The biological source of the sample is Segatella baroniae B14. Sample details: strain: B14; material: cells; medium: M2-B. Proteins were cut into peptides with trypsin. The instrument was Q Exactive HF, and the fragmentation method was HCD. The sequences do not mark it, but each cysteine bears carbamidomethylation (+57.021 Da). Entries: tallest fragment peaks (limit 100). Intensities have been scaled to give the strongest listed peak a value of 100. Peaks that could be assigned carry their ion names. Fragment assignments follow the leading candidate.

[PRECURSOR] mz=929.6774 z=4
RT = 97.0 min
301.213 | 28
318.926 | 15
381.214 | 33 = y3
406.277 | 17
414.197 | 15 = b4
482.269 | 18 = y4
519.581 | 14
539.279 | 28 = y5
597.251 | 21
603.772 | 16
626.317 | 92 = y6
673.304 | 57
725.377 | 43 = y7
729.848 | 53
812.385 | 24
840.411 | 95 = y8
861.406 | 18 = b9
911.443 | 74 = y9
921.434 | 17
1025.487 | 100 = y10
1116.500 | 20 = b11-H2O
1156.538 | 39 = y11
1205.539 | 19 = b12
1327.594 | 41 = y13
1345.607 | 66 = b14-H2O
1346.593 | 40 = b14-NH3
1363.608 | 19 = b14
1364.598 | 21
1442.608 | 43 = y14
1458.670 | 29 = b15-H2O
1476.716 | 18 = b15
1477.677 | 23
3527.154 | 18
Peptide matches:
1. IGQDGSTTTSWAGTLFLMASTFDGNMNADVSGTYAK: 0.90
Molecular formula: C160H243N41O57S2
Theoretical neutral mass: 3714.6818 Da
Precursor error: -0.3 ppm
Share of listed intensity explained: 72%
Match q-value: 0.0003
Order not fixed by the main ion series: I1-D4, G5-T9, S10-A12, G13-T14, F16-F22, G24-N25, Y34-K36